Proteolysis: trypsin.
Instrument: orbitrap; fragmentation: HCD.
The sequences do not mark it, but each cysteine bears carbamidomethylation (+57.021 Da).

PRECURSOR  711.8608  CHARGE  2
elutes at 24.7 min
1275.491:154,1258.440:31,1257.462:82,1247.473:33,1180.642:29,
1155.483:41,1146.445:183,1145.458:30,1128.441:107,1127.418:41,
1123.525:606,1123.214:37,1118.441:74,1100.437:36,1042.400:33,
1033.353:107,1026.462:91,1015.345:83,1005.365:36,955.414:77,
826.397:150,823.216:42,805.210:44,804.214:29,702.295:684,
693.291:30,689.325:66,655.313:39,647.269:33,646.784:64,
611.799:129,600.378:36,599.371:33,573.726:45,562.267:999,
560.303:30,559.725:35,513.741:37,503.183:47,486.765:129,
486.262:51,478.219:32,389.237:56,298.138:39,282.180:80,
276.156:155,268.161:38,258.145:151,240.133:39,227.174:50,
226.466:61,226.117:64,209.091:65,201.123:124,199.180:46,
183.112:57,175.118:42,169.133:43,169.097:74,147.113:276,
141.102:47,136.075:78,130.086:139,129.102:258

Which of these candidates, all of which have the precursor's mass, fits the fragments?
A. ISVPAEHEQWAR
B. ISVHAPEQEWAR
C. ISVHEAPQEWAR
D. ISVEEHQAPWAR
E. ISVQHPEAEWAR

A = ISVPAEHEQWAR.

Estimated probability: 99%
Matched peaks: [(175.118, "y1"), (560.303, "y4"), (689.325, "y5"), (826.397, "y6"), (478.219, "y7++"), (1026.462, "y8"), (513.741, "y8++"), (1123.525, "y9"), (562.267, "y9++"), (611.799, "y10++"), (655.313, "y11++"), (201.123, "b2"), (183.112, "b2-H2O"), (282.180, "b3-H2O"), (298.138, "int(PAE)")]